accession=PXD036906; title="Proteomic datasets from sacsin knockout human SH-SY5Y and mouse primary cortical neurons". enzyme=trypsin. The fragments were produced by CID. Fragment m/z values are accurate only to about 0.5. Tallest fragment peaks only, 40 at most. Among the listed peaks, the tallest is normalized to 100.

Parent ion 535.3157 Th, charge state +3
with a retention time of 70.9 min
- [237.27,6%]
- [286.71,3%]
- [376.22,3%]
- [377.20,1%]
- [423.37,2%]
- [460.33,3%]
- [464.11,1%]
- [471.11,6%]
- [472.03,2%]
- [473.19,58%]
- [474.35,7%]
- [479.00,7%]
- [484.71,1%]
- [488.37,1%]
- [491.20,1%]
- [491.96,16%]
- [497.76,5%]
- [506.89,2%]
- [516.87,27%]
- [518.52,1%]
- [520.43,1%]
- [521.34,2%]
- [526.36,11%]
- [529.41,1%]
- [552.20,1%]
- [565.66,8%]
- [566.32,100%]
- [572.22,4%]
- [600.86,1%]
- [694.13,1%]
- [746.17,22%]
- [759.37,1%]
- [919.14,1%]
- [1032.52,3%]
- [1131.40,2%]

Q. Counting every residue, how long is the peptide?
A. Peptide length = 10 residues.

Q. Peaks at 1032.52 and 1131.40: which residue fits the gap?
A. The spacing of 98.88 matches valine (V), whose residue mass is 99.07.

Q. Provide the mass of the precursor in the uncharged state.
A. Computed: 1602.925 Da. Method: (m/z − 1.00728) × 3.

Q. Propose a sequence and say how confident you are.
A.
1. [TMT6plex]-AVEVMC[Carbamidomethyl]IVPK[TMT6plex] 99%

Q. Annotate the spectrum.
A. 237.27 y2^2; 286.71 y3^2; 376.22 y1; 423.37 y5^2; 460.33 b6^2; 473.19 y2; 474.35 y2+i; 516.87 b7^2; 566.32 b8^2; 572.22 y3; 759.37 b5; 1032.52 b7; 1131.40 b8

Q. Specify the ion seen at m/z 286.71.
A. m/z 286.71 is y3^2: the last 3 residues (VPK), charge 2+.

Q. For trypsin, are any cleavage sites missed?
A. Missed sites: 0.

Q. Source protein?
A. Triple functional domain protein (Trio, Q0KL02), residues 2131 to 2140.